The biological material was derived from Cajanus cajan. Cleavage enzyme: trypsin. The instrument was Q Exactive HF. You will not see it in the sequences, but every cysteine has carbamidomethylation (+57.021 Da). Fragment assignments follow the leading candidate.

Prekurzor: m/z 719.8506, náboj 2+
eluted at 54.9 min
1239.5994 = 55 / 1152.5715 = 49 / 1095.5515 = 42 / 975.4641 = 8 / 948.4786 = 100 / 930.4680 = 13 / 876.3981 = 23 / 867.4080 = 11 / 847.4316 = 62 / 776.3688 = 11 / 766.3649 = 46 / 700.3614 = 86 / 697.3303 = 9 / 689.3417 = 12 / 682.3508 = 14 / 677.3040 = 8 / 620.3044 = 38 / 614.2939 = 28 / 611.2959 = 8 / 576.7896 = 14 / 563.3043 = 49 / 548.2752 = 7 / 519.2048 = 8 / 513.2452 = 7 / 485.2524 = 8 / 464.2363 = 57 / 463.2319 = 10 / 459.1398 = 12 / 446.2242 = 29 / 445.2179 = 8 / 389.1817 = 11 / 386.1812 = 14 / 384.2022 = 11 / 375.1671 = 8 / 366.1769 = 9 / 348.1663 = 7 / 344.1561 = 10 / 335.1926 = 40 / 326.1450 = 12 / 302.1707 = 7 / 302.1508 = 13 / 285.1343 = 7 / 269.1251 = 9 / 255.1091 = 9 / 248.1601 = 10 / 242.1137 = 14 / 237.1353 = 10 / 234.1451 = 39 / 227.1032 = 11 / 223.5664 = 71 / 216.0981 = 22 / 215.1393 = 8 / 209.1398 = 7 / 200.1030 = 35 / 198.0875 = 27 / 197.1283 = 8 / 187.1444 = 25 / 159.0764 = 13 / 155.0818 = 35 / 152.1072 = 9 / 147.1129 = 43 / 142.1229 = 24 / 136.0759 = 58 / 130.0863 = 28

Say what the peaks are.
y1+ at 147.1129 | y2+ at 234.1451 | y3+ at 335.1926 | y4+ at 464.2363 | y5+ at 563.3043 | y6+ at 700.3614 | y7+ at 847.4316 | y8+ at 948.4786 | y9+ at 1095.5515 | y9++ at 548.2752 | y10+ at 1152.5715 | y10++ at 576.7896 | y11+ at 1239.5994 | y11++ at 620.3044 | b3+ at 200.1030 | b5+ at 344.1561 | b9+ at 876.3981 | b10+ at 975.4641 | y1-NH3+ at 130.0863 | y4-H2O+ at 446.2242 | y6-H2O+ at 682.3508 | y8-H2O+ at 930.4680 | y11-H2O++ at 611.2959 | b4-H2O+ at 269.1251 | b5-H2O+ at 326.1450 | internal AS at 159.0764 | internal GAS-H2O at 198.0875 | internal HV-CO at 209.1398 | internal GAS at 216.0981 | internal HV at 237.1353 | internal FH at 285.1343 | internal HVE-H2O at 348.1663 | internal HVE at 366.1769 | internal FHV at 384.2022 | internal TFH at 386.1812 | internal TFHV at 485.2524 | internal FHVE at 513.2452

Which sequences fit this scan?
AGASGFTFHVETSK
Posterior probability: 99%